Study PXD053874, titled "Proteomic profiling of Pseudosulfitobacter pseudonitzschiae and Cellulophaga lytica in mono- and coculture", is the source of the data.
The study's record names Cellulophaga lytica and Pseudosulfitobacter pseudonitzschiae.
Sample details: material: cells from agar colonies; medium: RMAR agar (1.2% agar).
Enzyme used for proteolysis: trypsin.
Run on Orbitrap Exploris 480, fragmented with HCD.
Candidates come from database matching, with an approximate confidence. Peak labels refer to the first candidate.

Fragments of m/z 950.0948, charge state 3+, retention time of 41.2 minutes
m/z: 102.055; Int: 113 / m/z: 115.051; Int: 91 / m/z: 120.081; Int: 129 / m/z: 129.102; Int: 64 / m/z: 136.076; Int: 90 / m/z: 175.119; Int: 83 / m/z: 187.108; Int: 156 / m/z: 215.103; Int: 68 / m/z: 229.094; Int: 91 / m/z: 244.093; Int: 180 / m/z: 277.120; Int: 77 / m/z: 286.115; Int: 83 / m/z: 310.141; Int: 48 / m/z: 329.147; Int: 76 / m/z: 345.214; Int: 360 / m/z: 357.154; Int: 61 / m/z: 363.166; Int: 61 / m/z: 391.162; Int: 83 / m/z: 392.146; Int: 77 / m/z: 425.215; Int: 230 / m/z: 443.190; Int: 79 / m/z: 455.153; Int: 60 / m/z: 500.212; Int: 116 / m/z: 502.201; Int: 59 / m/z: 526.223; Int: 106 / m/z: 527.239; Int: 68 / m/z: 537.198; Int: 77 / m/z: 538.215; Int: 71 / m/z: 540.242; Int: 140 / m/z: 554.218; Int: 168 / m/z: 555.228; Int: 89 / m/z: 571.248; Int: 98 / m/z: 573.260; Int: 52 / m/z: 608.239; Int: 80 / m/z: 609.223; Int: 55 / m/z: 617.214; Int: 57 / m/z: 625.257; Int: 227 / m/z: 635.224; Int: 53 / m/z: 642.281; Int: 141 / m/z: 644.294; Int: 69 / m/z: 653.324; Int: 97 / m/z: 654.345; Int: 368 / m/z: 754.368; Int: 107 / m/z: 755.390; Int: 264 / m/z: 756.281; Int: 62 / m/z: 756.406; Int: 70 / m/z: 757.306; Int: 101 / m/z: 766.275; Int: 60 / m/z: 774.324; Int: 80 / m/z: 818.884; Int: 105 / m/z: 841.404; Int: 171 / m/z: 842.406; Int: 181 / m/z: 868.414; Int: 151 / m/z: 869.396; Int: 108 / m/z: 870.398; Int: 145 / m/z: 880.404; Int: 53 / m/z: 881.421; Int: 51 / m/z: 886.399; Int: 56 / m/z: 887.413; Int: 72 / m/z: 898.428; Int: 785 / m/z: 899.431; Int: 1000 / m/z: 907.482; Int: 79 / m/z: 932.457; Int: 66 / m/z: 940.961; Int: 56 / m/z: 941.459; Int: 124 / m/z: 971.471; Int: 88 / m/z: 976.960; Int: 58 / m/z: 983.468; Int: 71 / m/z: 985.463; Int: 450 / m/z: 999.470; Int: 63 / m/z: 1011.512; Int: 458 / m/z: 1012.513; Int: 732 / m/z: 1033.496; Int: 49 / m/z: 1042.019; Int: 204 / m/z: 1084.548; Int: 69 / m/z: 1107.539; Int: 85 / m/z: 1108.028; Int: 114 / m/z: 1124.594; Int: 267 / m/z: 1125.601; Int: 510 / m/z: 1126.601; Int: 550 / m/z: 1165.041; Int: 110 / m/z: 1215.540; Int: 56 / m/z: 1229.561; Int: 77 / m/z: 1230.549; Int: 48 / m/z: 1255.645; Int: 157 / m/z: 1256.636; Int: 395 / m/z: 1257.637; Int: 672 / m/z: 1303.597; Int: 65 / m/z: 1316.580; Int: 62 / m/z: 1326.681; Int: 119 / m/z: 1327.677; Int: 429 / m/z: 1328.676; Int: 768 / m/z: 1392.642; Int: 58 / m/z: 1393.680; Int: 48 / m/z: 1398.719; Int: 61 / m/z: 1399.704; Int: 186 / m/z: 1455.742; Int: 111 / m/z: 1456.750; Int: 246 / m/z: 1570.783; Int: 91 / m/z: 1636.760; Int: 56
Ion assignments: E immonium at 102.055 | b2 at 115.051 | F immonium at 120.081 | y1-18 at 129.102 | Y immonium at 136.076 | b3 at 244.093 | internal PPD at 310.141 | y3 at 345.214 | a4 at 363.166 | b4 at 391.162 | internal FED at 392.146 | b5-18 at 502.201 | b6-18 at 617.214 | b6 at 635.224 | y6 at 654.345 | y7 at 755.390 | b7 at 766.275 | y15^2 at 818.884 | y16^2 at 868.414 | y9 at 971.471 | y18-17^2 at 976.960 | y18^2 at 985.463 | y19-17^2 at 1033.496 | y19^2 at 1042.019 | y10 at 1084.548 | y20^2 at 1107.539 | y21^2 at 1165.041 | y22^2 at 1229.561 | y15 at 1636.760
Assignment: GGEFEDMIAYVDENGHLTDTPPDPTK [99%]
Calculated monoisotopic mass: 2847.2545 Da; Organism: Cellulophaga lytica; Neutral mass: 2847.263 Da
Probable second peptide in the scan: DVNNGAAMLLGSTLDSYR, charge 2, m/z 948.96; its peaks: y1 at 175.119 | b2 at 215.103 | b3 at 329.147 | y3 at 425.215 | b4 at 443.190 | b5 at 500.212 | y4 at 540.242 | b6 at 571.248 | y5 at 653.324 | y7 at 841.404 | y8 at 898.428 | y9 at 1011.512 | y10 at 1124.594 | y11 at 1255.645 | y12 at 1326.681